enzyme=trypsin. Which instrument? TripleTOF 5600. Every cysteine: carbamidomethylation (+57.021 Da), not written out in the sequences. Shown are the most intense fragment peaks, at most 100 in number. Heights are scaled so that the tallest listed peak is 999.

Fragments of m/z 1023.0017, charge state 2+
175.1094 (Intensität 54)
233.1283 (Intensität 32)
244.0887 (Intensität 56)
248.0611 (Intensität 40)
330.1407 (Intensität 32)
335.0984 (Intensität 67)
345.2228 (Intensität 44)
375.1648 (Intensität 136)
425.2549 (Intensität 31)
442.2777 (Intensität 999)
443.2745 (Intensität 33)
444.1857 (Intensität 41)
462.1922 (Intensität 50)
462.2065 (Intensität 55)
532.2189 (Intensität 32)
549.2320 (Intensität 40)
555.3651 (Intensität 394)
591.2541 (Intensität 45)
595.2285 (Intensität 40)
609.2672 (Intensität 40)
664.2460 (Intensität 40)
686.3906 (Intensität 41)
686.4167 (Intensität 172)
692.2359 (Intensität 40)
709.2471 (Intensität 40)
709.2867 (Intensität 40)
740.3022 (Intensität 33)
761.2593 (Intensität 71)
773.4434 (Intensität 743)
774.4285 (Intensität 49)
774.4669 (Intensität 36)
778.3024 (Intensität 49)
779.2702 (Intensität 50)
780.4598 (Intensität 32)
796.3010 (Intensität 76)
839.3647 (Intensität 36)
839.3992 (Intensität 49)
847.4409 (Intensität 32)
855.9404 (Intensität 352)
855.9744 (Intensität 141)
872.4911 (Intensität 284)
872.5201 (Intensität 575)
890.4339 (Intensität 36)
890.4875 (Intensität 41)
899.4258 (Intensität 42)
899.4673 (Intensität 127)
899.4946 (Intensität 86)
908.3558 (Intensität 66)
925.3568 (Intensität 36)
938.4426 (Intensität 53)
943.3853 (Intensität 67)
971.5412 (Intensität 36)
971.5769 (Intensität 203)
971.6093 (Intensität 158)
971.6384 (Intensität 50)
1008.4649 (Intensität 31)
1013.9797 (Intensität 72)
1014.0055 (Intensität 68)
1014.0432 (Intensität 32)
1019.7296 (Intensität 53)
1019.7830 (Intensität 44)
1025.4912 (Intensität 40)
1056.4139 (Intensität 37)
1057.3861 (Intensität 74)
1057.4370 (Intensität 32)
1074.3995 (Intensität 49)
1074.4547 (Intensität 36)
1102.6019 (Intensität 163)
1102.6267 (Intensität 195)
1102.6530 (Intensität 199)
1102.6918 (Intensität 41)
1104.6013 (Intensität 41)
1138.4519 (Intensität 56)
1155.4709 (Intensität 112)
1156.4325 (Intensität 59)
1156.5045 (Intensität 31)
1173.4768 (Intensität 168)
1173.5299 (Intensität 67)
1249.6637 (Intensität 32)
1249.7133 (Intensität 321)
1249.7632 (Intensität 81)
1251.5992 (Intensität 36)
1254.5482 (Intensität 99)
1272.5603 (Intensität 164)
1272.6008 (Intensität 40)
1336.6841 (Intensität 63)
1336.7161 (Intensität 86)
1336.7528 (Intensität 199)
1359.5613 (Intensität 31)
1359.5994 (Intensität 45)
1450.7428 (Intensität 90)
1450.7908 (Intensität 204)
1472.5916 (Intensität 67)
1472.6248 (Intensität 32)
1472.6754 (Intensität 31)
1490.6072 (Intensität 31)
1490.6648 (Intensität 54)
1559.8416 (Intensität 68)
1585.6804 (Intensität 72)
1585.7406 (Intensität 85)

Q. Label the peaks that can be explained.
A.
345.2228,y3 +AVR
442.2777,y4 +P
555.3651,y5 +L
686.3906,y6 +M
773.4434,y7 +S
872.4911,y8 +V
971.5769,y9 +V
1102.6019,y10 +M
1249.6637,y11 +F
1336.7161,y12 +S
1450.7428,y13 +N
855.9404,y15 2+ +PY
899.4673,y16 2+ +S
335.0984,b3 +SCS
595.2285,b5 +PY
709.2471,b6 +N
796.3010,b7 +S
1074.3995,b9 +FM
1173.4768,b10 +V
1272.5603,b11 +V
1359.5613,b12 +S
1490.6072,b13 +M
425.2549,y4-NH3
847.4409,y15-NH3 2+
890.4339,y16-H2O 2+
692.2359,b6-NH3
779.2702,b7-NH3
925.3568,b8-H2O
1057.3861,b9-NH3
1155.4709,b10-H2O
1156.4325,b10-NH3
1254.5482,b11-H2O
1472.5916,b13-H2O
1585.6804,b14-H2O
1013.9797,precursor-H2O 2+
375.1648,int(PYN)
609.2672,int(PYNSF)
740.3022,int(PYNSFM)

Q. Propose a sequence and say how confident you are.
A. SCSPYNSFMVVSMLPAVR
Assignment confidence: 0.99
Not ruled out: none

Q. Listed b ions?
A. b3, b5, b6, b7, b9, b10, b11, b12 and b13.

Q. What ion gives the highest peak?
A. At m/z 442.2777 the ion is y4, which denotes the last 4 residues (PAVR), charge 1+.